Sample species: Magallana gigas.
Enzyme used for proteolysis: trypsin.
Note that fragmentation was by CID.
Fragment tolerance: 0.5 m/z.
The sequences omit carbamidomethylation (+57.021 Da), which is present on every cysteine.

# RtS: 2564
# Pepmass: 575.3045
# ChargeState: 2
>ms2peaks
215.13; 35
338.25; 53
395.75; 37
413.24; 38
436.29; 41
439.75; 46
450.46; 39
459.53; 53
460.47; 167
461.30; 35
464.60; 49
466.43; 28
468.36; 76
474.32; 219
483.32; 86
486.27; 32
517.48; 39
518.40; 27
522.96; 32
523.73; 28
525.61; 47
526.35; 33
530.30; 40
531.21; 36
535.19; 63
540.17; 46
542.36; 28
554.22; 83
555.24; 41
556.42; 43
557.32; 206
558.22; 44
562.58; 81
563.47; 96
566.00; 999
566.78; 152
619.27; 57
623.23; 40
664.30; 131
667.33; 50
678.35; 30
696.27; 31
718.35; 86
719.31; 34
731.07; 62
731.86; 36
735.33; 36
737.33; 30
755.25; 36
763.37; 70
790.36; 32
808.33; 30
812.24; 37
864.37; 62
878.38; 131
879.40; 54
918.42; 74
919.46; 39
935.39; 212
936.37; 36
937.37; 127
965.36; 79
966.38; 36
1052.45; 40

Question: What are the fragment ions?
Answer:
m/z 215.13: b2
m/z 436.29: y4
m/z 486.27: b5
m/z 535.19: y5
m/z 566.00: parent-H2O^2
m/z 664.30: y6
m/z 696.27: b7-H2O
m/z 763.37: y7
m/z 864.37: y8
m/z 918.42: y9-NH3
m/z 919.46: y9-NH3 isotope
m/z 935.39: y9
m/z 936.37: y9 isotope

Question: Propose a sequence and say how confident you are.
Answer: LTATVEVSDSK (99%)

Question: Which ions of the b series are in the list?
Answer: b2 and b5.

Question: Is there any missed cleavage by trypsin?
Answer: Count: 0.

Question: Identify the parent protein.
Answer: Uncharacterized protein (A0A8W8NJR2), residues 316 to 326 (not unique: other genes encoding it, 5).